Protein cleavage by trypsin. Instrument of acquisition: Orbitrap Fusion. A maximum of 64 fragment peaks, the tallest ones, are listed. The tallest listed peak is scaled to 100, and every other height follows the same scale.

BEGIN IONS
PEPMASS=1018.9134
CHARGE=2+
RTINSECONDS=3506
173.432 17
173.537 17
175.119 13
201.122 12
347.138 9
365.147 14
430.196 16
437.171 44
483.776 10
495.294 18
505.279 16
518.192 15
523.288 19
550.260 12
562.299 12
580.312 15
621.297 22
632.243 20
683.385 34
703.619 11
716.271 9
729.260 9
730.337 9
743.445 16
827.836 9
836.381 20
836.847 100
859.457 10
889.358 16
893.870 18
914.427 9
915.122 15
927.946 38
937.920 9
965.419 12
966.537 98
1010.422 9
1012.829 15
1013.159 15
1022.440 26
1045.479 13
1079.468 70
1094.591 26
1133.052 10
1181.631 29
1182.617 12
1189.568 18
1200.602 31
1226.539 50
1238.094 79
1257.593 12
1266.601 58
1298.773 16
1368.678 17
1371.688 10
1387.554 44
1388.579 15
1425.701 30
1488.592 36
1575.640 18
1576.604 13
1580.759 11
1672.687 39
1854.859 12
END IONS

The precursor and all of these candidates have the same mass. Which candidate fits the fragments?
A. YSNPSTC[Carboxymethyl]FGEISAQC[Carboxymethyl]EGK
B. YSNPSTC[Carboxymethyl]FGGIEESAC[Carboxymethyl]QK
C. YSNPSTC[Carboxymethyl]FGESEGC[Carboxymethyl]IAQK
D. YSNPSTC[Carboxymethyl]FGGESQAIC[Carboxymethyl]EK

The answer is D.

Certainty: 99%
Fragment annotation: {"437.171": "y(3)", "550.260": "y(4)", "621.297": "y(5)", "836.381": "y(7)", "965.419": "y(8)", "1022.440": "y(9)", "1079.468": "y(10)", "1226.539": "y(11)", "1387.554": "y(12)", "1488.592": "y(13)", "1575.640": "y(14)", "1672.687": "y(15)", "836.847": "y(15)++", "893.870": "y(16)++", "365.147": "b(3)", "827.836": "y(15)-H2O++", "347.138": "b(3)-H2O"}